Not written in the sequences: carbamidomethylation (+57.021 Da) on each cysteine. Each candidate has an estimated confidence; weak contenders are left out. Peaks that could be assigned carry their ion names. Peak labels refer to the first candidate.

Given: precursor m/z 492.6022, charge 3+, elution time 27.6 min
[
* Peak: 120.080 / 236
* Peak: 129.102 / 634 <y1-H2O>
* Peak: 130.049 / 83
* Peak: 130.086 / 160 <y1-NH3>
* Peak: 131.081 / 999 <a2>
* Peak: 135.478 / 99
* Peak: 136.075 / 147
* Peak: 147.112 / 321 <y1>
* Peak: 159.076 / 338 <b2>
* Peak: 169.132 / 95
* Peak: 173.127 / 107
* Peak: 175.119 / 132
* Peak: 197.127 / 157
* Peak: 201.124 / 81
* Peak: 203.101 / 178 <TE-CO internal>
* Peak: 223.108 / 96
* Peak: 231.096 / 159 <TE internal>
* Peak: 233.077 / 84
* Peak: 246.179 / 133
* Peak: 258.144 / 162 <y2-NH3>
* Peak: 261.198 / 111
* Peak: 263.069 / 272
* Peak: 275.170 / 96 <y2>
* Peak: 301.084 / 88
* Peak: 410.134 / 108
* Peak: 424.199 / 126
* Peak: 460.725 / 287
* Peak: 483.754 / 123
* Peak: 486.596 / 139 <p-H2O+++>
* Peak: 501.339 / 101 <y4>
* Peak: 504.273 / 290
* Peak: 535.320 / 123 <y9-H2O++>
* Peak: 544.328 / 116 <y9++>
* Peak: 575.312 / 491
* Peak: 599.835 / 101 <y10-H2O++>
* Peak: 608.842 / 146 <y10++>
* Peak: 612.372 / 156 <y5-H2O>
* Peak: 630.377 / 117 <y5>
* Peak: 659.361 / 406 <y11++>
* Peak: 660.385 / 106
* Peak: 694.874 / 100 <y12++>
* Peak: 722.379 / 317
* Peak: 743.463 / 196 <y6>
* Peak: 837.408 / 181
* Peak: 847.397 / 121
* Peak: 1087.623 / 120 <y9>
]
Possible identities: {"SATEESKIELLQK": "99%"}
Modifications: none; Molecular formula: C63H110N16O24; Monoisotopic mass: 1474.7879 Da; Share of listed intensity explained: 54%; Cleavages seen: 9 of 12; Neutral mass: 1474.785 Da

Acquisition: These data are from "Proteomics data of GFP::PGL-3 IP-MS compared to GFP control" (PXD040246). organism=Caenorhabditis elegans. Sample details: material: embryos; treatment: heat stress (26 °C); extract: GFP-Trap immunoprecipitation. The proteins had been digested by trypsin. Data were collected with HCD fragmentation on Orbitrap Exploris 480.